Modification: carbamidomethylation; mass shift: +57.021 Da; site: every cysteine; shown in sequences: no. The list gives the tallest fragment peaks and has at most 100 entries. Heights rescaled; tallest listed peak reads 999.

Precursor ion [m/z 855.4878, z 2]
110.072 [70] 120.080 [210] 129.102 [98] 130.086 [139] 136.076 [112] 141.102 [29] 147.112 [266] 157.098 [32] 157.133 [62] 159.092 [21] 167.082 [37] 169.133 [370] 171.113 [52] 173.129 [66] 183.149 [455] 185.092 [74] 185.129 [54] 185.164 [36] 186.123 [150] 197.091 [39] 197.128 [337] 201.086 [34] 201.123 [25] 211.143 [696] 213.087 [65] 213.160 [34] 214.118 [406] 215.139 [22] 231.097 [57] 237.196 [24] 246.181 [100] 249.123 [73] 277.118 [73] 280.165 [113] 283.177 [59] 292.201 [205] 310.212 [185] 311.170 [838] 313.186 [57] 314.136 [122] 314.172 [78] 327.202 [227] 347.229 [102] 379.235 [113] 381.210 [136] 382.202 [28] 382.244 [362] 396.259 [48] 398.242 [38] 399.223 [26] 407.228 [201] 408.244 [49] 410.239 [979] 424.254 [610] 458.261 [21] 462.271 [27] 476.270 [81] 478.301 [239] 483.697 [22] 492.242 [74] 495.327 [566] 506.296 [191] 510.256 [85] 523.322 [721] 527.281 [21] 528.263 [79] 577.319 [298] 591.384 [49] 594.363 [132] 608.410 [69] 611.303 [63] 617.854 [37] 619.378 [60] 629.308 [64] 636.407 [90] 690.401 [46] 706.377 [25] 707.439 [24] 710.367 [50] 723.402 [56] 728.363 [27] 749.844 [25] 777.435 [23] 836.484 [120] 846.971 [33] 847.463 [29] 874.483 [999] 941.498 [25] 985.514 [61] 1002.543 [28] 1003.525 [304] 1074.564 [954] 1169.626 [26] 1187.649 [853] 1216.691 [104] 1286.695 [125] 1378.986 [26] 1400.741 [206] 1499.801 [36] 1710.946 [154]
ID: LPVNVVAEP[Oxidation]SIVETVK (leaning)
Assigned peaks: {"y1": 147.112, "y2": 246.181, "y3": 347.229, "y4": 476.270, "y11": 1187.649, "b2": 211.143, "b3": 310.212, "b4": 424.254, "b5": 523.322, "y1-H2O": 129.102, "y1-NH3": 130.086, "y4-H2O": 458.261, "b3-H2O": 292.201, "b4-NH3": 407.228, "b5-NH3": 506.296, "b12-H2O": 1216.691, "a2": 183.149, "a4": 396.259, "a5": 495.327, "prec-NH3 2+": 846.971, "int PVN": 311.170, "int VNV": 313.186, "int AEP[Oxidation]": 314.136, "int P[Oxidation]SI": 314.172, "int VVAE": 399.223, "int PVNV": 410.239}

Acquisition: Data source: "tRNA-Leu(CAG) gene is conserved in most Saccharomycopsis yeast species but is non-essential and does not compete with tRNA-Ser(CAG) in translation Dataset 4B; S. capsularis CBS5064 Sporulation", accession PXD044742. Organism(s): Saccharomycopsis capsularis. The study asks whether the conserved tRNA-Leu(CAG) gene of Saccharomycopsis yeasts causes CUG codons to be read as leucine as well as serine, particularly in meiosis and sporulation genes. This dataset holds shotgun proteomics of sporulating Saccharomycopsis capsularis strain CBS 5064 cultures, searched for CUG-site amino acid identity. Sample details: strain: CBS 5064; material: cells; treatment: sporulation conditions; medium: YM agar; time: 24 days at 25 °C. Digestion of the proteins employed trypsin. Data acquired on Q Exactive. Note that fragments of known charge are reported as if singly charged.